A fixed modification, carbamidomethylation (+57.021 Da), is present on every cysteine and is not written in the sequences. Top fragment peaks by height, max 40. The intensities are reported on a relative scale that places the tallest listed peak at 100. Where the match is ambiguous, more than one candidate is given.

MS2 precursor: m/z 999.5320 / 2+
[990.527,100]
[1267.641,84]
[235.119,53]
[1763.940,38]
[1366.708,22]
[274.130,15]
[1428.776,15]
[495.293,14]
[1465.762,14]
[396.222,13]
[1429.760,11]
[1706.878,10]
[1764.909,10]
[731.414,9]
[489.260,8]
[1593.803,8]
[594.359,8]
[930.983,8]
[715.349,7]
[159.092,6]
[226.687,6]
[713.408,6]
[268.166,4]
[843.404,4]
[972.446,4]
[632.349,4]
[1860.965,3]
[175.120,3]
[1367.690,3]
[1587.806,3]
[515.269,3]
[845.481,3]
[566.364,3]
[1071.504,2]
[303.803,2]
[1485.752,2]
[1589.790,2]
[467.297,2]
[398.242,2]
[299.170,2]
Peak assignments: prec-H2O++ = 990.527, y11 = 1267.641, b2 = 235.119, y16 = 1763.940, y12 = 1366.708, b3-H2O = 274.130, int PGLQV = 495.293, y13 = 1465.762, int PGLQ = 396.222, b7 = 731.414, y4 = 489.260, int PGLQVV = 594.359, y6 = 715.349, Imm-W = 159.092, b7-H2O = 713.408, int PGL = 268.166, y7 = 843.404, y8 = 972.446, b6 = 632.349, y17 = 1860.965, y1 = 175.120, b5-H2O = 515.269, y9 = 1071.504, int GLQ = 299.170
Assignment: HPGLQVVPVVEQPEAGWR (confidence 99%)
Chemical formula: C91H140N26O25
Calculated monoisotopic mass: 1997.0483 Da
Share of listed intensity explained: 82%
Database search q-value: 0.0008
From protein: NAD(P)H-flavin reductase (fre, P0AEN3)
Species: Escherichia coli
Observed mass: 1997.049 Da

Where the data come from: Organism of origin: Escherichia coli. The sample: strain: JW0336 (Keio collection, lacI deletion); material: affinity-purified Pdu microcompartments; treatment: L-arabinose induction; dose: 0.4% L-arabinose; time: 1 h induction; medium: M9 minimal medium with 0.2% glucose; extract: SDS-PAGE gel band tryptic digest; method: nanoLC C18, solariX XR FT-ICR, HCD MS/MS. Digestion was done with trypsin. Fragmentation used: HCD.